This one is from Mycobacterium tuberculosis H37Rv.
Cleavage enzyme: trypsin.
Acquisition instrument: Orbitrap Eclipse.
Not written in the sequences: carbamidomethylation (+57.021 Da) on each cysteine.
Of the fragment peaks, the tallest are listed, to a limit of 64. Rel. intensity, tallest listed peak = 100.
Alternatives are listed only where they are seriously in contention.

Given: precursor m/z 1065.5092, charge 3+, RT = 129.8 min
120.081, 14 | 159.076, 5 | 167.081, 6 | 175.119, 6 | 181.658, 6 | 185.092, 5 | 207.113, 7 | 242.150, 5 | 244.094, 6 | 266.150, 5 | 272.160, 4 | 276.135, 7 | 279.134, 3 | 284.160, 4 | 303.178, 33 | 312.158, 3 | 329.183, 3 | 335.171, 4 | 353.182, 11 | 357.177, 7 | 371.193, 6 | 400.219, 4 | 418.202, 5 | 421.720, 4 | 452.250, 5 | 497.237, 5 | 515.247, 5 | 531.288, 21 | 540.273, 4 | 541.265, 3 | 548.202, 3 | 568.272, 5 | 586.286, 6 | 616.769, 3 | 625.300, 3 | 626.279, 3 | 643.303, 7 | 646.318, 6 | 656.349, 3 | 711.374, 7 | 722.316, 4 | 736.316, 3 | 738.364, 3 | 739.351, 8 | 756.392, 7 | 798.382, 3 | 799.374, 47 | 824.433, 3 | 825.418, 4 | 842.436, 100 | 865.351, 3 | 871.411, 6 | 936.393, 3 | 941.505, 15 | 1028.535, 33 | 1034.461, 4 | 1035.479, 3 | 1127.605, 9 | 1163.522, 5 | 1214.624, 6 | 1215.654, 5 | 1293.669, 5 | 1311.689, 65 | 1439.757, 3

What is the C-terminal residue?
Arginine, R.

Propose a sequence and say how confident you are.
#1 SALQDAGIDYESAEASFQPSVSVPVDLDGAR [99%]

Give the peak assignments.
immonium F = 120.081 | b2 = 159.076 | int. PS-H2O = 167.081 | y1 = 175.119 | int. PS = 185.092 | int. LQ = 242.150 | int. QD = 244.094 | y5++ = 266.150 | b3 = 272.160 | int. FQ = 276.135 | int. PSV = 284.160 | y3 = 303.178 | int. PVD = 312.158 | int. LQD = 357.177 | int. PSVS = 371.193 | b4 = 400.219 | y4 = 418.202 | y8++ = 421.720 | b5-H2O = 497.237 | b5 = 515.247 | y5 = 531.288 | b6-H2O = 568.272 | b6 = 586.286 | b7-H2O = 625.300 | b7-NH3 = 626.279 | b7 = 643.303 | y6 = 646.318 | y13++ = 656.349 | y14-H2O++ = 711.374 | b8 = 756.392 | y8-H2O = 824.433 | y8-NH3 = 825.418 | y8 = 842.436 | b9 = 871.411 | y9 = 941.505 | y10 = 1028.535 | y11 = 1127.605 | b11 = 1163.522 | y13-H2O = 1293.669 | y13 = 1311.689 | y14 = 1439.757